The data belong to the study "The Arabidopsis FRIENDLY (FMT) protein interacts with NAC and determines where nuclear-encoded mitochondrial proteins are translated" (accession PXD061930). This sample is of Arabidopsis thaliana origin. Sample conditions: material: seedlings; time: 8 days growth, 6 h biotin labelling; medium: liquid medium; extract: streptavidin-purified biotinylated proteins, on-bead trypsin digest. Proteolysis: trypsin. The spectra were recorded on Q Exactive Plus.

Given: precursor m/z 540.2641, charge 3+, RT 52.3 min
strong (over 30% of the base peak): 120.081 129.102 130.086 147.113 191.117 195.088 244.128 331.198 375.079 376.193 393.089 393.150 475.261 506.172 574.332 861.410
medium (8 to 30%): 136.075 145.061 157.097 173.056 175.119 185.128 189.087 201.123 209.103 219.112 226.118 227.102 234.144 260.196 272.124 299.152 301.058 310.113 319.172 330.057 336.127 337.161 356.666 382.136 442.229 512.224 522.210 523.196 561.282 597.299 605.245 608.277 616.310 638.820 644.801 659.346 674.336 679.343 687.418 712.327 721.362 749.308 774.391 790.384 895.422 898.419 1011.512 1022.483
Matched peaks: 129.102 -> y1-H2O, 147.113 -> y1, 331.198 -> y3, 130.086 -> y1-NH3, 244.128 -> a3, 712.327 -> y6, 597.299 -> y5, 299.152 -> y5++, 898.419 -> y8, 382.136 -> internal DHE, 608.277 -> b6, 638.820 -> y11++, 173.056 -> b2, 1022.483 -> b10, 272.124 -> b3, 234.144 -> y2, 674.336 -> y12++, 644.801 -> b12++, 790.384 -> b8-H2O, 721.362 -> b7, 145.061 -> a2, 157.097 -> y3-H2O++, 356.666 -> y6++, 442.229 -> y4-H2O, 1011.512 -> y9, 337.161 -> internal AHQ, 561.282 -> y10-H2O++
Matches:
#1 N[+0.9840]GVAHQLSVDHEPSK | 98%
Chemical formula: C68H107N21O25 | Mass error: -2.6 ppm | Cleavages seen: 10 of 14 | Protein: Probable protein phosphatase 2C 58 (At4g28400, Q93YW5)